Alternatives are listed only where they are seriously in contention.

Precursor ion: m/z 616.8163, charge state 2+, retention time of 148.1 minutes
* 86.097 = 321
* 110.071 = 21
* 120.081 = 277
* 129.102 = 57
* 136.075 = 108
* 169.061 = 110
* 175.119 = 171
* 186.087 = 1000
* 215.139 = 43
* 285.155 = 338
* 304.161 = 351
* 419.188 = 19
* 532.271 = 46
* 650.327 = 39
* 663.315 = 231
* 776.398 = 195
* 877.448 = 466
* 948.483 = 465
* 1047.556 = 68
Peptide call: ANVATLMLDER [99%]
Modifications: none; Chemical formula: C51H89N15O18S; Calculated mass: 1231.6231 Da; Mass error: -4.1 ppm; Matched intensity: 88%; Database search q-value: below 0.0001; Protein's organism: Pseudomonas putida; Precursor neutral mass: 1231.618 Da
Identified fragments:
* 86.097 = 321 [imm. L/I]
* 110.071 = 21 [unknown]
* 120.081 = 277 [unknown]
* 129.102 = 57 [unknown]
* 136.075 = 108 [unknown]
* 169.061 = 110 [b2-NH3+]
* 175.119 = 171 [y1+]
* 186.087 = 1000 [b2+]
* 215.139 = 43 [int TL]
* 285.155 = 338 [b3+]
* 304.161 = 351 [y2+]
* 419.188 = 19 [y3+]
* 532.271 = 46 [y4+]
* 650.327 = 39 [unknown]
* 663.315 = 231 [y5+]
* 776.398 = 195 [y6+]
* 877.448 = 466 [y7+]
* 948.483 = 465 [y8+]
* 1047.556 = 68 [y9+]

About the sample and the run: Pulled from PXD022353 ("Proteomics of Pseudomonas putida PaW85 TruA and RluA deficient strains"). The origin of the sample is Pseudomonas putida KT2440. Recorded for this sample: strain: PaW85 (KT2440 isogenic); material: whole cells; genotype: wild type; medium: M9 glucose + casamino acids; time: mid-log phase. Proteolysis: trypsin. Tandem mass spectra were obtained on LTQ Orbitrap XL.